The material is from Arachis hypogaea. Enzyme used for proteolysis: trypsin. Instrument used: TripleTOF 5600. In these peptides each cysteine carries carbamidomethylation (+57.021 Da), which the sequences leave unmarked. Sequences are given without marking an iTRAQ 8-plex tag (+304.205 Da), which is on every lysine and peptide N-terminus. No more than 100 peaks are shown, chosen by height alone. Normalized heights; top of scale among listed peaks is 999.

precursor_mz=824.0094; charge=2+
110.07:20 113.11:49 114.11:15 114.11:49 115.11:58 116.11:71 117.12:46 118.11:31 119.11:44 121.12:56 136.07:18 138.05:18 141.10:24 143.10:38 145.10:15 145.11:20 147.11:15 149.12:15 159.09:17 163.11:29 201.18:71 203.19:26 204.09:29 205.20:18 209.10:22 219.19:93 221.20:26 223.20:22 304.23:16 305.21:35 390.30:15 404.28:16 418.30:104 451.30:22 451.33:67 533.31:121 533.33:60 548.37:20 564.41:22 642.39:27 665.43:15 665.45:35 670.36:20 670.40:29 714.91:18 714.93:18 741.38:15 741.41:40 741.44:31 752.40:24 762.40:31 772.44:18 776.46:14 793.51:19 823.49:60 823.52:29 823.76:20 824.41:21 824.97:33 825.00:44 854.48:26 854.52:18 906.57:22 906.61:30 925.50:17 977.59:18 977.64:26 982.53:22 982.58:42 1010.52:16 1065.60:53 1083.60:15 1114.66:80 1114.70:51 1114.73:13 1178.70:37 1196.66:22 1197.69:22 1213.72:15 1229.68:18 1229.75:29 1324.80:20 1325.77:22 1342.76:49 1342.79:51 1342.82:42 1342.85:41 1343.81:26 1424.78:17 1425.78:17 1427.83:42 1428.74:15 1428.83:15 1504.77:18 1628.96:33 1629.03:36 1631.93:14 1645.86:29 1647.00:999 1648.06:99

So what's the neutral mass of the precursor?
1646.004 Da, where the mass equals 2 times (m/z − 1.00728).

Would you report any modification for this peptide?
None to report.

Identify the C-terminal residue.
It is lysine (K).

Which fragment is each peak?
- y1, 451.33
- y2, 564.41
- y3, 665.45
- y4, 793.51
- y5, 906.61
- y6, 977.64
- y7, 1114.70
- y8, 1229.75
- b1, 418.30
- b2, 533.33
- b3, 670.40
- b4, 741.41
- b5, 854.52
- b6, 982.58
- b7, 1083.60
- b7-H2O, 1065.60
- b7-H2O++, 533.31
- b8-H2O, 1178.70
- a1, 390.30
- a3, 642.39
- immonium H, 110.07
- reporter, 113.11
- reporter, 114.11
- reporter, 114.11
- reporter, 115.11
- reporter, 116.11
- reporter, 117.12
- reporter, 118.11
- reporter, 119.11
- reporter, 121.12

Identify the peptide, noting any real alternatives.
IDHALQTIK (0.99)